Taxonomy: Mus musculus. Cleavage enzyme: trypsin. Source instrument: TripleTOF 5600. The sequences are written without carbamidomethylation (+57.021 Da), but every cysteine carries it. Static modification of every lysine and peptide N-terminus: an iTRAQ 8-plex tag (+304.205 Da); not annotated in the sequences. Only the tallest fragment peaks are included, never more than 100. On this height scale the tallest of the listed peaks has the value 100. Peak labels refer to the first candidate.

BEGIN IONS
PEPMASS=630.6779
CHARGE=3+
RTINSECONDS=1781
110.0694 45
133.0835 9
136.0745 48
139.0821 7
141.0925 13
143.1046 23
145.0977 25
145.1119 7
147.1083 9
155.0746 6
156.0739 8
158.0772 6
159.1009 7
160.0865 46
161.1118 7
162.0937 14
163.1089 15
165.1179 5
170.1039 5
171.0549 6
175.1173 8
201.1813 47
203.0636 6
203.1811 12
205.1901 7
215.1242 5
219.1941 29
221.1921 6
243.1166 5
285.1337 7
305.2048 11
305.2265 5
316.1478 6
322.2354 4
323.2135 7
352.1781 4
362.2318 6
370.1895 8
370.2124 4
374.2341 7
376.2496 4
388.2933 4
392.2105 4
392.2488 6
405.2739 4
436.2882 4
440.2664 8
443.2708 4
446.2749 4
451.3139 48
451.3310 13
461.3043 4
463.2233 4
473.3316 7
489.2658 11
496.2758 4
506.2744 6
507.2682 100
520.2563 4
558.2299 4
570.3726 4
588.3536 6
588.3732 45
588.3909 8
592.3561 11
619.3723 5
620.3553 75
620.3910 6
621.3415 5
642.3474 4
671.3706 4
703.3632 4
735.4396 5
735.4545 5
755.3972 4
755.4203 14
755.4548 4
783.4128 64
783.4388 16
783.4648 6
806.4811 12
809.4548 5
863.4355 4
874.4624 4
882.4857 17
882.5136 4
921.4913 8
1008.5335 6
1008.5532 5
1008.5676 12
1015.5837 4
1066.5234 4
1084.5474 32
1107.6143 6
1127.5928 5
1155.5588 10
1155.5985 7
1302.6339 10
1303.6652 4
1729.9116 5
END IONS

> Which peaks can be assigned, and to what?
y1: 451.3139
y2: 588.3732
y3: 735.4396
y4: 806.4811
y5: 921.4913
y6: 1008.5335
y7: 1107.6143
b1: 392.2488
b2: 507.2682
b3: 620.3553
b4: 783.4128
b5: 882.4857
b7: 1084.5474
b8: 1155.5985
b9: 1302.6339
b2-H2O: 489.2658
b7-H2O: 1066.5234
a3: 592.3561
a4: 755.4203
int SD: 203.0636
int FH: 285.1337
immonium H: 110.0694
immonium Y: 136.0745

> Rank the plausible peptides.
SDLYVSDAFHK (99%)